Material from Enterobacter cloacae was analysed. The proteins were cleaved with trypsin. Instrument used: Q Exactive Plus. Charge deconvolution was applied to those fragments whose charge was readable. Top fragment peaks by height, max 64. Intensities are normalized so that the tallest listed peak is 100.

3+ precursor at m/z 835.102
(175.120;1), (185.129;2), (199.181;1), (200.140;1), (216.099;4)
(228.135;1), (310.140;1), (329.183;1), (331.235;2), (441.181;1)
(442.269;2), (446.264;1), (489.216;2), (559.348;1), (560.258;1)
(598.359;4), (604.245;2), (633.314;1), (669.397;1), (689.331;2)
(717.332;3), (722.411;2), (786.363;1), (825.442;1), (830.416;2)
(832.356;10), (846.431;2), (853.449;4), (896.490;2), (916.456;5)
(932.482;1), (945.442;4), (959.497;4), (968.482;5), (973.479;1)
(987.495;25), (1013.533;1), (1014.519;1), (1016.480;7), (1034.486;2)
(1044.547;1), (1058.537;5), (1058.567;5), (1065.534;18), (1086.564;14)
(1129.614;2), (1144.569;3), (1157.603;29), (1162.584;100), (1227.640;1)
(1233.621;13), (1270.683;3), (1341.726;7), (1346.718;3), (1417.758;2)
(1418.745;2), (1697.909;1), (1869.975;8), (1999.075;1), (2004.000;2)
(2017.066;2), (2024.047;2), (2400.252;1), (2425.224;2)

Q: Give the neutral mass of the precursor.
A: The value is 2502.284 Da, the product of (m/z − 1.00728) and 3.

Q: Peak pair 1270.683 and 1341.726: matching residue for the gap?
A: Measured gap 71.043 versus residue mass 71.037: a match to alanine (A).

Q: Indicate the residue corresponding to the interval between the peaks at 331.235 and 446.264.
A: Gap: 115.029 | Match: aspartate (D) | Residue mass: 115.027

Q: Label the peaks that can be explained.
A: 331.24 (y3) | 446.26 (y4) | 559.35 (y5) | 722.41 (y6) | 853.45 (y7) | 968.48 (y8) | 1065.53 (y9) | 1162.58 (y10) | 1233.62 (y11) | 1346.72 (y12) | 1417.76 (y13) | 442.27 (b4) | 598.36 (b6) | 916.46 (b9) | 987.50 (b10) | 1086.56 (b11) | 1157.60 (b12) | 1270.68 (b13) | 1341.73 (b14) | 200.14 (y2-H2O) | 1144.57 (y10-H2O) | 1058.54 (y21-NH3(2+)) | 959.50 (a10) | 1058.57 (a11) | 1129.61 (a12) | 185.13 (int LA) | 228.14 (int AGV) | 310.14 (int PPD) | 329.18 (int AGVT) | 441.18 (int PPDM) | 604.25 (int PPDMY) | 717.33 (int PPDMYL)

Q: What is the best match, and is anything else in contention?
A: KELAGVTGC(+57.02)AVAIAPPDMYLDLAK (99%)

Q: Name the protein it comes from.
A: Triosephosphate isomerase (tpiA, Q9Z6B9), residues 28 to 51.

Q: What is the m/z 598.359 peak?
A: The annotation at m/z 598.359 is b6, which stands for the first 6 residues (KELAGV), charge 1+.